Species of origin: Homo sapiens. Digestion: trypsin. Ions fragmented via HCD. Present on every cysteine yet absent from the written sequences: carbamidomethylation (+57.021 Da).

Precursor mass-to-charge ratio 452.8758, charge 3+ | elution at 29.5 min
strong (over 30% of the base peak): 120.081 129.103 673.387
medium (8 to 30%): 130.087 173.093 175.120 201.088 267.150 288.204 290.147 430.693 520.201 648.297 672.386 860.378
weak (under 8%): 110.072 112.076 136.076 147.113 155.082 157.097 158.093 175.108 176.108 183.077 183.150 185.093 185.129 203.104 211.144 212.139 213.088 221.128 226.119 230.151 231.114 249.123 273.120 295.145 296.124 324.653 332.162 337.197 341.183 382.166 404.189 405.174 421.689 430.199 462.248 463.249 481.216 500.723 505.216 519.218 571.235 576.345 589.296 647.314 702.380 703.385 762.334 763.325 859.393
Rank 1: FFTTPDKDN[+0.9840]DR 99%
Mods: deamidation on N9
Chemical formula: C59H85N15O22
Explained intensity: 57%
Taxon: Homo sapiens
Ion assignments: 120.081 -> imm. F, 158.093 -> y1-NH3, 175.108 -> int TT-CO, 175.120 -> y1, 185.093 -> int PD-CO, 203.104 -> int TT, 213.088 -> int PD, 221.128 -> int FT-CO, 231.114 -> int FT-H2O, 249.123 -> int FT, 267.150 -> a2, 273.120 -> y2-NH3, 290.147 -> y2, 295.145 -> b2, 324.653 -> y5++, 341.183 -> int PDK, 382.166 -> y6++, 405.174 -> y3, 421.689 -> y7-H2O++, 430.693 -> y7++, 481.216 -> y8++, 520.201 -> y4, 571.235 -> int PDKDN[+0.9840], 648.297 -> y5, 763.325 -> y6, 860.378 -> y7